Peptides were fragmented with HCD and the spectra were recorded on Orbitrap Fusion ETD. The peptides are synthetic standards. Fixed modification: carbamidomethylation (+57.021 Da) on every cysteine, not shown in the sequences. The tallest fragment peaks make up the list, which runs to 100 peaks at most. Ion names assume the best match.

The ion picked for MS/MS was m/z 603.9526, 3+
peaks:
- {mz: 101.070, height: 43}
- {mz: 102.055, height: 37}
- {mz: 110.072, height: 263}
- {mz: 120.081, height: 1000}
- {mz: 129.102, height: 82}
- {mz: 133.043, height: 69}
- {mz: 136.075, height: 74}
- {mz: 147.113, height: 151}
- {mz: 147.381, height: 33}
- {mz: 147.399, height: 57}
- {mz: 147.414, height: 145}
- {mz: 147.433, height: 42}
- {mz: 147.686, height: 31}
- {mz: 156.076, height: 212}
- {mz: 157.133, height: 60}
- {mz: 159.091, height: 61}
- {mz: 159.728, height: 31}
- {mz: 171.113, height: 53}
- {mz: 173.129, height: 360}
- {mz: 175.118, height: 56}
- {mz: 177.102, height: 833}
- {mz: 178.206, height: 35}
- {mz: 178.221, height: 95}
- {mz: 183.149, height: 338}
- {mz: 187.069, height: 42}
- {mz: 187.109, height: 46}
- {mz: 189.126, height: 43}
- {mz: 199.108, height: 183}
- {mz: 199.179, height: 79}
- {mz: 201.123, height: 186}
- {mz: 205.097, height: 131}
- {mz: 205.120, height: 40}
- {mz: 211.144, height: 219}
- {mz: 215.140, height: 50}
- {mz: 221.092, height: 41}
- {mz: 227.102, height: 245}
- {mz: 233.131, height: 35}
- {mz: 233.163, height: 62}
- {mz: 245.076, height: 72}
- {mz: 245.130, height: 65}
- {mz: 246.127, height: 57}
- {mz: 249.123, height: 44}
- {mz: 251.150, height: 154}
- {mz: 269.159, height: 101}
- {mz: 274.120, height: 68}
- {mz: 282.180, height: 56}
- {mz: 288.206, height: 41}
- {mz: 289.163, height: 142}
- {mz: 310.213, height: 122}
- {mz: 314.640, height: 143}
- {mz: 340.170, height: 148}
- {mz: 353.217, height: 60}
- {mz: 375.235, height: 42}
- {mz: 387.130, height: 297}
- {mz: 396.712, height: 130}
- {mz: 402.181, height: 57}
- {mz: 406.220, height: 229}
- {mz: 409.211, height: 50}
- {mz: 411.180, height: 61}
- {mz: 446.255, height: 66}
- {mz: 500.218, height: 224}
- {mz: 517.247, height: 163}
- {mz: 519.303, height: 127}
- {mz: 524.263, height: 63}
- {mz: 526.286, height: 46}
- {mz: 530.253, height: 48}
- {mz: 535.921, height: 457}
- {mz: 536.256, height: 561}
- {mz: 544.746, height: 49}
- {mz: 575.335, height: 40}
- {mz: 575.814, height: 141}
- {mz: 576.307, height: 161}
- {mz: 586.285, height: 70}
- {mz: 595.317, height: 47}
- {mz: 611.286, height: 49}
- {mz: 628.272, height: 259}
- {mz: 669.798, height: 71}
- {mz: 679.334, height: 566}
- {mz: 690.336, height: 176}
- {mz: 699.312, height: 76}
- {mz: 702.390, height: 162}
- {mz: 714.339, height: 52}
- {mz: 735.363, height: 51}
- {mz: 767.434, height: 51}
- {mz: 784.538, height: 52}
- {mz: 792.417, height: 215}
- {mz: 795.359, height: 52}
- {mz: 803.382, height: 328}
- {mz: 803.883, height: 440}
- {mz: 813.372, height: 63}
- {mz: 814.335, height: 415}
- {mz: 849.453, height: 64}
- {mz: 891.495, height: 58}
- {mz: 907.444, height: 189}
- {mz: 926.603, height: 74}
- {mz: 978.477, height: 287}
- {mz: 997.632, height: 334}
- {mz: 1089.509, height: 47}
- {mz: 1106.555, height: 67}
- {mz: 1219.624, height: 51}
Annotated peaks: 120.081 immonium F | 177.102 a2 | 679.334 y5 | 536.256 y13+++ isotope | 535.921 y13+++ | 803.883 y13++ isotope | 803.382 y13++ | 387.130 PEC internal | 978.477 y8 | 110.072 immonium H | 628.272 PECLQ internal | 406.220 y3 | 500.218 PECL internal | 792.417 y6 | 156.076 y1 | 907.444 y7 | 690.336 y11++ | 251.150 y2-H2O | 340.170 y5++ | 205.097 b2 | 396.712 y6++ | 519.303 y4 | 269.159 y2 | 699.312 PECLQA internal | 133.043 immonium C(cam) | 524.263 ICLH internal | 411.180 CLH internal | 402.181 CLQ internal | 1219.624 y10 | 1089.509 y9-NH3 | 101.070 immonium Q | 102.055 immonium E
Interpretation: GFPECLQADICLHLH (prob. 0.99)
Modified residues: only the fixed ones
Chemical formula: C79H120N22O23S2
Calculated monoisotopic mass: 1808.8338 Da
Mass error: +1.2 ppm
Bonds covered: 11 of 14
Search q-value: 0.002
Stretches of unproven order: G1-F2, P3-E4, L6-Q7